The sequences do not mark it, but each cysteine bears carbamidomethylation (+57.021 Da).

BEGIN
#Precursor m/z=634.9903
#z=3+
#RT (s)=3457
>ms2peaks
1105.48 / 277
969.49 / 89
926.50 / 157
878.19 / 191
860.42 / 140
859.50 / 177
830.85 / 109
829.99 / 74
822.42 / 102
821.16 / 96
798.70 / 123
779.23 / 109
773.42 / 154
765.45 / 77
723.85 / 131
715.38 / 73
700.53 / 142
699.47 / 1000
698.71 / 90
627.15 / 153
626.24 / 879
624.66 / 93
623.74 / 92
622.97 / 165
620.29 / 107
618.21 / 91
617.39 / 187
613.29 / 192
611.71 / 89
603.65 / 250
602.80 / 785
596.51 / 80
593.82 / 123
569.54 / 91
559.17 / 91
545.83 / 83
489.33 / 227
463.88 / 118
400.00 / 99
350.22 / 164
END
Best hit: NASTFEEVVQVPSAYQK[+6.0201] (0.99)
Modified residues: a heavy SILAC label on K17 | Calculated mass: 1901.9466 Da | Mass error: +1.3 ppm | Bond coverage: 7 of 16 | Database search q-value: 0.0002 | Organism: Mus musculus | Precursor neutral mass: 1901.949 Da | Order not fixed by the main ion series: N1-A2, S3-T4, F5-E7, P12-K17
Fragment annotation: 350.22 -> y6(2+); 400.00 -> y7(2+); 463.88 -> y8(2+); 489.33 -> b9(2+); 593.82 -> b11-H2O(2+); 602.80 -> b11(2+); 699.47 -> y6; 700.53 -> y6+i; 765.45 -> y13(2+); 779.23 -> b7; 859.50 -> y15(2+); 878.19 -> b8; 926.50 -> y8; 1105.48 -> b10

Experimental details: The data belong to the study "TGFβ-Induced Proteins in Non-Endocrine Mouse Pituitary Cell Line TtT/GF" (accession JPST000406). This one is from Mus musculus. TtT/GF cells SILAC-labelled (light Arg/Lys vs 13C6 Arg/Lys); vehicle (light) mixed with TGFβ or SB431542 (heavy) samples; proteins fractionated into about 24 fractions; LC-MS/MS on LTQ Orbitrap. Sample conditions: strain: TtT/GF; material: cultured cells; silac mix: vehicle (light) and TGFβ (heavy); fraction: fraction 4. The protein sample was treated with trypsin for digestion. Acquisition was done on LTQ Orbitrap. Fragment m/z values are accurate only to about 0.5.